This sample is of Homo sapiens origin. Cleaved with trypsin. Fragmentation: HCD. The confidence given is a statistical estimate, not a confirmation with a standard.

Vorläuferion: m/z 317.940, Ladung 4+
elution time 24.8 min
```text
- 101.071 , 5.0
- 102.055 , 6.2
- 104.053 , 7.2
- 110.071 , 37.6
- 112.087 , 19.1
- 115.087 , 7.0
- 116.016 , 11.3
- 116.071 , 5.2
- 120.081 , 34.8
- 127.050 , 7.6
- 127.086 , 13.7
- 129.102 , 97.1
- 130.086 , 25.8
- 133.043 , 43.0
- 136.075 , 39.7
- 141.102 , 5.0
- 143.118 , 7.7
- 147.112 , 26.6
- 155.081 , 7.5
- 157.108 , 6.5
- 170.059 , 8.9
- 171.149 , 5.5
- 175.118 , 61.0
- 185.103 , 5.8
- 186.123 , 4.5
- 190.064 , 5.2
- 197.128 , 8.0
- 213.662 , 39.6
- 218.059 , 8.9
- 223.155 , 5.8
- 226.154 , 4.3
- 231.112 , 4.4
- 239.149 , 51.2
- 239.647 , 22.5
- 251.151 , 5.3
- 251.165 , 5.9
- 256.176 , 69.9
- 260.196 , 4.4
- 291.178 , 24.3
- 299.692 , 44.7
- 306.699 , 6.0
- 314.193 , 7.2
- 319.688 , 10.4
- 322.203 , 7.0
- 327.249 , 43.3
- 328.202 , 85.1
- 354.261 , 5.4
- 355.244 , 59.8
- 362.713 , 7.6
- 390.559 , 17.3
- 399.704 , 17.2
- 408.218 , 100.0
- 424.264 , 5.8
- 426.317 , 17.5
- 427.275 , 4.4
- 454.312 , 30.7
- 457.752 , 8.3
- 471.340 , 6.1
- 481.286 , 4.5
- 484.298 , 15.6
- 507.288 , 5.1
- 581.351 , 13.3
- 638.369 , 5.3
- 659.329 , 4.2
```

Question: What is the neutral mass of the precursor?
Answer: It is 1267.731 Da, since (m/z − 1.00728) × 4 gives that value.

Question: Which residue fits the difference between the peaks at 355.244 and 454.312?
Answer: Observed 99.068, residue mass 99.068, matched to valine (V).

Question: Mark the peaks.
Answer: y1 175.118, y4²⁺ 251.165, y5²⁺ 299.692, y6²⁺ 328.202, y7²⁺ 408.218, y8²⁺ 457.752, y9²⁺ 507.288, y10³⁺ 390.559, b2 256.176, b3 355.244, b4 454.312, y1-H2O 157.108, y2-NH3 314.193, y3-NH3 427.275, y4-NH3 484.298, y5-NH3 581.351, y5-NH3²⁺ 291.178, y6-NH3 638.369, y6-NH3²⁺ 319.688, y7-NH3²⁺ 399.704, b2-NH3 239.149, b2-NH3²⁺ 120.081, a3 327.249, a4 426.317, int GP-CO 127.086, int GP 155.081, int C(cam)G-CO 190.064, int C(cam)G 218.059, int PGLR 424.264, Imm-R-NH3 112.087, Imm-C(cam) 133.043

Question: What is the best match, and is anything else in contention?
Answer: VRVVC(cam)GPGLRR (prob. 0.99)